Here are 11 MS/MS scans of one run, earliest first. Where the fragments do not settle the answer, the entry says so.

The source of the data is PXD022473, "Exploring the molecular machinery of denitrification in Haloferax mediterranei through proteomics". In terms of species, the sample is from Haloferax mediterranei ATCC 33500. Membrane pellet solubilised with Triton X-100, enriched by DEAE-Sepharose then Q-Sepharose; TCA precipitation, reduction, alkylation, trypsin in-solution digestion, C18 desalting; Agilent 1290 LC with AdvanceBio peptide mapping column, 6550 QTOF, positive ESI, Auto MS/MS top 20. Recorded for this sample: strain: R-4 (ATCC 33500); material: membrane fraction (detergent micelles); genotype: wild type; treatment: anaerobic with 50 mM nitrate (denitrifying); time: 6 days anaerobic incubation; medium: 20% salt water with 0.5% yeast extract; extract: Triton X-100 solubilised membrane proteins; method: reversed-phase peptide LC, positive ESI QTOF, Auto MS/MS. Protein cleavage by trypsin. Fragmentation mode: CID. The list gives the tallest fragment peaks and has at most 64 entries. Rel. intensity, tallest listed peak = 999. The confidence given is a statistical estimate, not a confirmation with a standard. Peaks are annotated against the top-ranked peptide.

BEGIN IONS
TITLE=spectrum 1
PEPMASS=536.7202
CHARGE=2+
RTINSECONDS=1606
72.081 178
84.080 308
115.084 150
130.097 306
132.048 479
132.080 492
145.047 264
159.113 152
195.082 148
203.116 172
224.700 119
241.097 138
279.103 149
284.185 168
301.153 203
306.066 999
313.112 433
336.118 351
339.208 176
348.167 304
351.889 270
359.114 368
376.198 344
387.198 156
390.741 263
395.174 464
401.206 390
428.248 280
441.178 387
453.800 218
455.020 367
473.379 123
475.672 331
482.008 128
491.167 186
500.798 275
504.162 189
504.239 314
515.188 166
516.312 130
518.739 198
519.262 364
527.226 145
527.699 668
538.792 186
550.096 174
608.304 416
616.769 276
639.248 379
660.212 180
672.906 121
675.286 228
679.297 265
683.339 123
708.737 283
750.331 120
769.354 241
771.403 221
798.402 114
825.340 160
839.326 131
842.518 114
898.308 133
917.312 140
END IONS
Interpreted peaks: none made
Proposed sequence: no peptide assigned

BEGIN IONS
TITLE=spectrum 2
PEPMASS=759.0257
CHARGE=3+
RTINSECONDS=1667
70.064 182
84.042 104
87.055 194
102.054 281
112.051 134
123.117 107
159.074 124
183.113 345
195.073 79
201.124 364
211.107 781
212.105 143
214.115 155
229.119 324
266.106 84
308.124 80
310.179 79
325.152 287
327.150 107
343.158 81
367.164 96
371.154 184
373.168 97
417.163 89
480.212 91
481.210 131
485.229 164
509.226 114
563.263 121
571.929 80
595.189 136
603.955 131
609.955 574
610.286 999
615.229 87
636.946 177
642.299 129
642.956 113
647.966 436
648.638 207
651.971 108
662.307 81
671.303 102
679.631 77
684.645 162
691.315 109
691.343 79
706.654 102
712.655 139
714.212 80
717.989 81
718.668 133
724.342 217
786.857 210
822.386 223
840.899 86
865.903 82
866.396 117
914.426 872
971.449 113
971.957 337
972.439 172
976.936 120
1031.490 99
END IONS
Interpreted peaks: none made
Proposed sequence: no reliable match

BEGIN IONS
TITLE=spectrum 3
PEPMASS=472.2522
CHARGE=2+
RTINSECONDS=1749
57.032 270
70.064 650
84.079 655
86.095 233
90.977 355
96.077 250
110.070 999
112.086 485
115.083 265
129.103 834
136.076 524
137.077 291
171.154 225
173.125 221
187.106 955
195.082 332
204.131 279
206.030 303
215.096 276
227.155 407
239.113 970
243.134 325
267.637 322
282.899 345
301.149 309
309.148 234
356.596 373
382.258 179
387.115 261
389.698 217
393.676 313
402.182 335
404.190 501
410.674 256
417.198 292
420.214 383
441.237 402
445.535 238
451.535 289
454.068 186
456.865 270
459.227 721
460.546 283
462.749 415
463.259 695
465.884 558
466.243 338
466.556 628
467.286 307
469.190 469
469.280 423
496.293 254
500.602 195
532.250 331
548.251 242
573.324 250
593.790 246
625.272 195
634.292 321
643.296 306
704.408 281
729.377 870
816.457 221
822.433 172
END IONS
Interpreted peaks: none made
Proposed sequence: unassigned

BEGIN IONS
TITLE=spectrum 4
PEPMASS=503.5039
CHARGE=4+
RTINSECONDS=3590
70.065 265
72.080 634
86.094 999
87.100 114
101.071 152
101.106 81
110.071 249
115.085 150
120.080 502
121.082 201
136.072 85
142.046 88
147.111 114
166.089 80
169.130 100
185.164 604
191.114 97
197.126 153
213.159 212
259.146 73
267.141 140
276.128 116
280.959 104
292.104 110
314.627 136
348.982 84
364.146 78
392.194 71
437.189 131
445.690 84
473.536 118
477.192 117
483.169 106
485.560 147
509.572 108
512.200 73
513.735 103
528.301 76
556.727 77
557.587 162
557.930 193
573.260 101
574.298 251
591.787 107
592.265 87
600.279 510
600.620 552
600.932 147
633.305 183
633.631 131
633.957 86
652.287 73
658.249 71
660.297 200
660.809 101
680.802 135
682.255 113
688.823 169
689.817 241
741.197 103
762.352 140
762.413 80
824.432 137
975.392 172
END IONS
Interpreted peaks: y5 574.30, y7 824.43, y10++ 591.79, y11++ 660.30, y12++ 688.82, y13++ 762.35, y14+++ 557.59, y16+++ 600.28, y17+++ 633.31, b2 213.16, a2 185.16, imm. V 72.08, imm. L/I 86.09, imm. Q 101.07, imm. H 110.07, imm. F 120.08
Proposed sequence: IVGAFFGHDDQHLDVNAR 0.85
Order taken from the database: G3-A4, D9-Q11, H12-L13, D14-R18

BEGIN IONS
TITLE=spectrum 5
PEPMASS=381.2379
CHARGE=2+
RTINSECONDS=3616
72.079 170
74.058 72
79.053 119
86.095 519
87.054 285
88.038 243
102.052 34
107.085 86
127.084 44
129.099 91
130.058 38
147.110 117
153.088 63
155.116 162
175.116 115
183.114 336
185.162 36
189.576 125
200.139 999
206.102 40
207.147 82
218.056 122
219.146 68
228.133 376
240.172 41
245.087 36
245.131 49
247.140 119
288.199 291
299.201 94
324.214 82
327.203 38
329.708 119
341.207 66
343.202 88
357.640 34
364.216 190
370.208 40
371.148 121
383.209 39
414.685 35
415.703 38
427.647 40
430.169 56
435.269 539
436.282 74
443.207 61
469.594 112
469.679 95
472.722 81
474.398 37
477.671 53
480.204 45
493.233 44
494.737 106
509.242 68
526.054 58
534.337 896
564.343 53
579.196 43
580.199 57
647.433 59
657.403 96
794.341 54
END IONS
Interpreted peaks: none made
Proposed sequence: none found

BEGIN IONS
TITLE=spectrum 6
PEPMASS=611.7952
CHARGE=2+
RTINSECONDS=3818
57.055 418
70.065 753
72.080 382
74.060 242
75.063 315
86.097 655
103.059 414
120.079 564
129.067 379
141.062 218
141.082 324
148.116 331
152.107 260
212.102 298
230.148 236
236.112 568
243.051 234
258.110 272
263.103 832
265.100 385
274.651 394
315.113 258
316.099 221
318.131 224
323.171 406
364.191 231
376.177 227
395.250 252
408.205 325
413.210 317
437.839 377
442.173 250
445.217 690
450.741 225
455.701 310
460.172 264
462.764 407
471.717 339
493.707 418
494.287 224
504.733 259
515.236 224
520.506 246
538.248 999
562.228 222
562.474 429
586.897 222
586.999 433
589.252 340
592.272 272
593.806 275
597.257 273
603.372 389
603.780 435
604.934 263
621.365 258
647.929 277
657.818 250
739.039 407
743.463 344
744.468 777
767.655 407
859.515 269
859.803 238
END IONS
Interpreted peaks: none made
Proposed sequence: unassigned

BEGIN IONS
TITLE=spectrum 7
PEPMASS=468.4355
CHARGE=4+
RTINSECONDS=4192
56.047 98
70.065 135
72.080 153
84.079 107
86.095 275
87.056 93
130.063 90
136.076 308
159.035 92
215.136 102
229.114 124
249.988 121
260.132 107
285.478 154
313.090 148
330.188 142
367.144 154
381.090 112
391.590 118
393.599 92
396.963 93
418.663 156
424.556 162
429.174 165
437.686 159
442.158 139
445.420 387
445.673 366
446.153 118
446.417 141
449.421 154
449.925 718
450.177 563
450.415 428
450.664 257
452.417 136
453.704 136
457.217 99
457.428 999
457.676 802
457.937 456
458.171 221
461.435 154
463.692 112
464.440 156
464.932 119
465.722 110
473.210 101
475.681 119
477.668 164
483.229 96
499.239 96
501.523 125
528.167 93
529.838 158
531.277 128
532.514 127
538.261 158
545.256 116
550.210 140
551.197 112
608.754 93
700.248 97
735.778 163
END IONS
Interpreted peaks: none made
Proposed sequence: unknown

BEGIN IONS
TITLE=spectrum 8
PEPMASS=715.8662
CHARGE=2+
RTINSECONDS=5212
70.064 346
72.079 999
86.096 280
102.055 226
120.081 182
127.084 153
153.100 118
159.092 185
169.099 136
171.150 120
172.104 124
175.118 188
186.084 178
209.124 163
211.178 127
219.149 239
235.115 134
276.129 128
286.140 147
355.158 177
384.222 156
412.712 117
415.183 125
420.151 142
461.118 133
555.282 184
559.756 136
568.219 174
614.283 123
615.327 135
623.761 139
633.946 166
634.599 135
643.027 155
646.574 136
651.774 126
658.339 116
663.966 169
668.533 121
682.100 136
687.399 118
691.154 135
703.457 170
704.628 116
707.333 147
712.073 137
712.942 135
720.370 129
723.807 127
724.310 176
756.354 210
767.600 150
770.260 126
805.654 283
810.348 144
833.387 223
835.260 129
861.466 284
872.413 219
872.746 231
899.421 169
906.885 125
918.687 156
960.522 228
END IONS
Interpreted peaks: none made
Proposed sequence: unknown

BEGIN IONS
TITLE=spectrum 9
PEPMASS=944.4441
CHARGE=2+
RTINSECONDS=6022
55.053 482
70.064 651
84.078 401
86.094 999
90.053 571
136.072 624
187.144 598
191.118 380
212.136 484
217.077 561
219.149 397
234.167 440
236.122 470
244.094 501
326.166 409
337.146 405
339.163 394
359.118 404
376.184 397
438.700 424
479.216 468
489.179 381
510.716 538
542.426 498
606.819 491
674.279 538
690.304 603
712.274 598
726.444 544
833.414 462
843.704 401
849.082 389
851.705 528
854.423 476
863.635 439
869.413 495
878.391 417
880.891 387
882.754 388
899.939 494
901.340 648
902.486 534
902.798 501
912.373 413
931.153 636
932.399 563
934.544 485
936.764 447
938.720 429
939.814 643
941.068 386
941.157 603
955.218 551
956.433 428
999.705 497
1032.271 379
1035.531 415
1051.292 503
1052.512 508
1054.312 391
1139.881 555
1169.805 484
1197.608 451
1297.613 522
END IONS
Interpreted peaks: y7 833.41, y11 1297.61, b3 376.18, a2 219.15, imm. L/I 86.09
Proposed sequence: FVENTSVMFDEMIGLR 0.40

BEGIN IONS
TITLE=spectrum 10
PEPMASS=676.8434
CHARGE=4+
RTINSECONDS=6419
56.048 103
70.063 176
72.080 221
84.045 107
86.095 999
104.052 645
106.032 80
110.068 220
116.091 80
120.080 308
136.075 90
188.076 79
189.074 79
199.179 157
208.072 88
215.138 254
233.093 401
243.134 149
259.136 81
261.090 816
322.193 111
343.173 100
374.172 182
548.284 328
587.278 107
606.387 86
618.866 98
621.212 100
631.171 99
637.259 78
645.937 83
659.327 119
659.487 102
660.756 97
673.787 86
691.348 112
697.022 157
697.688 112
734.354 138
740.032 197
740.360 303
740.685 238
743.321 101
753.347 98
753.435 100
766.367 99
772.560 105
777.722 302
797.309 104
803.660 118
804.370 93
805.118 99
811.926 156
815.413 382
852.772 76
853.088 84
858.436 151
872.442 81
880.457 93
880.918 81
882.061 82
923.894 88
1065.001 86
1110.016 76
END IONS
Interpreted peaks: y2 322.19, y4 548.28, y5++ 343.17, y16+++ 659.33, y17+++ 697.02, y18+++ 740.03, y19+++ 777.72, y20+++ 815.41, y21+++ 858.44, b2 261.09, b3 374.17, a2 233.09, int(LT) 215.14, int(EI) 243.13, imm. P 70.06, imm. E-H2O 84.05, imm. L/I 86.10, imm. M 104.05, imm. H 110.07, imm. F 120.08, y18+++ isotope 740.36
Proposed sequence: MEILELTDHPFFLGTQFHPEFR 0.30

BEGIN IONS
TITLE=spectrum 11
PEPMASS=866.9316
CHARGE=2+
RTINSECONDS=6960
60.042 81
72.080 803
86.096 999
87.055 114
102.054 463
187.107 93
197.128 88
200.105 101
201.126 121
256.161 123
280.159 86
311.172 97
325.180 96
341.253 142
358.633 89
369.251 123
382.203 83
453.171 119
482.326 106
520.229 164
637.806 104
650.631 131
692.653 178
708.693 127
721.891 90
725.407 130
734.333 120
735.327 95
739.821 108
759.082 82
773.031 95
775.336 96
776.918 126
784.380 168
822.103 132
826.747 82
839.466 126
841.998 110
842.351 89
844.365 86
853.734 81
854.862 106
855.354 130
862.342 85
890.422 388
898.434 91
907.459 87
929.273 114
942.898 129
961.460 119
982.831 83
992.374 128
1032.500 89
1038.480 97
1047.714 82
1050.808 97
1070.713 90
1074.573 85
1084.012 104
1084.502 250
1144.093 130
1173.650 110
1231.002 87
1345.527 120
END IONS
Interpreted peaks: none made
Proposed sequence: unassigned